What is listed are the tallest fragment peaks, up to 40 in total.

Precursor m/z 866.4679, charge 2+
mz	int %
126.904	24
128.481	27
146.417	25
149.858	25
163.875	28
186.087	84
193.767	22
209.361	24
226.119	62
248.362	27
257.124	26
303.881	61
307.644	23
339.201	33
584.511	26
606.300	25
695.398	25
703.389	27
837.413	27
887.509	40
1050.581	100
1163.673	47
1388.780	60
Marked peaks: 703.389 y7, 887.509 y9 +AL, 1050.581 y10 +Y, 1163.673 y11 +I, 1388.780 y13 +PQ, 186.087 b2 +GQ, 257.124 b3 +A, 226.119 internal PQ, 339.201 internal PQI
Shortlist:
1) GQASPQIYALLDSLGAK: 90%
Modified residues: none
Chemical formula: C77H126N20O25
Monoisotopic mass: 1730.9203 Da
Precursor error: +0.5 ppm
Explained intensity: 55%
Source protein: Putative iron/lead transporter (NVIE_013460, A0A060HJ83)
Species: Nitrososphaera viennensis
Precursor neutral mass: 1730.921 Da
Residues the ladder does not order: G1-Q2, P5-Q6, A9-L10, L11-K17

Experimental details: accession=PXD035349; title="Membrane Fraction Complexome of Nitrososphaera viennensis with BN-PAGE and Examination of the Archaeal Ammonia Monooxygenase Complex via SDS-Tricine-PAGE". Origin (species): Nitrososphaera viennensis EN76. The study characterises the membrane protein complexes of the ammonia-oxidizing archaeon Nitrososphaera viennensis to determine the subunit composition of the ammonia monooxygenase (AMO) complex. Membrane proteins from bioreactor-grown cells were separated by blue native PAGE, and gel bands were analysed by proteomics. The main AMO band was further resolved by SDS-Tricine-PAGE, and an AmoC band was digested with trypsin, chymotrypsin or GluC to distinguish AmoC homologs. Sample conditions: strain: EN76; material: membrane fraction; medium: freshwater medium with ammonium chloride and pyruvate; setting: continuous bioreactor culture; extract: n-dodecyl-beta-D-maltoside solubilised membrane proteins, gel bands. Protease: trypsin. Acquired on Q Exactive HF. Note that fragments of known charge are reported as if singly charged.